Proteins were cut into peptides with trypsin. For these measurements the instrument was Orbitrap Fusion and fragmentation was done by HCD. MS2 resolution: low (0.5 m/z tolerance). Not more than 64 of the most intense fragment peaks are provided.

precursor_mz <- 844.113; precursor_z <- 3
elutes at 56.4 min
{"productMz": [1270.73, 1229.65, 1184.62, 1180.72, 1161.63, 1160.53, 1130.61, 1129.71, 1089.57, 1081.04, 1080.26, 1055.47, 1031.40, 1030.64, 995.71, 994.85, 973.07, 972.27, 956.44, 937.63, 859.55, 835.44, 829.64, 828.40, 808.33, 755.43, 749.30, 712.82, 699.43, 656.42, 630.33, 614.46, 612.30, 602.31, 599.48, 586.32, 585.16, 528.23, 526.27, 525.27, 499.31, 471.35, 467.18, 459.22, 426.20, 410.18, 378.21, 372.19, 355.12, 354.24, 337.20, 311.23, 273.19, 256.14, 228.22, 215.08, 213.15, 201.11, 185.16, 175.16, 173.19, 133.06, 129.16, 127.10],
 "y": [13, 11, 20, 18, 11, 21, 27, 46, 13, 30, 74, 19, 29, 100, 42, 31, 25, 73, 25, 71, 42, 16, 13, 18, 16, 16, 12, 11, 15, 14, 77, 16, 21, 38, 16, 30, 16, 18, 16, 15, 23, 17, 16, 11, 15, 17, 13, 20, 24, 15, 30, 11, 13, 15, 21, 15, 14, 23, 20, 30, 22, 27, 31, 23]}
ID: K(+43.01)TVVADGVGQGYKEVQEISPNLR
Certainty: 0.85
Calculated mass: 2529.3187 Da
Neutral mass: 2529.317 Da
Stretches of unproven order: K1-T2, G7-V8, G9-K13, E14-V15, P20-L22
Fragment matches: [(1030.64, "y19²⁺"), (1080.26, "y20²⁺"), (937.63, "y17²⁺"), (1129.71, "y21²⁺"), (859.55, "y15²⁺"), (994.85, "y18²⁺"), (586.32, "y5"), (175.16, "y1"), (956.44, "y8"), (355.12, "b3-NH3"), (499.31, "y4"), (372.19, "b3"), (1184.62, "y10"), (1055.47, "b11 or y9"), (528.23, "b11²⁺ or y9²⁺"), (828.40, "y7"), (471.35, "b4"), (256.14, "b2-NH3"), (354.24, "b3-H2O"), (525.27, "b5-NH3"), (699.43, "y6"), (273.19, "b2")]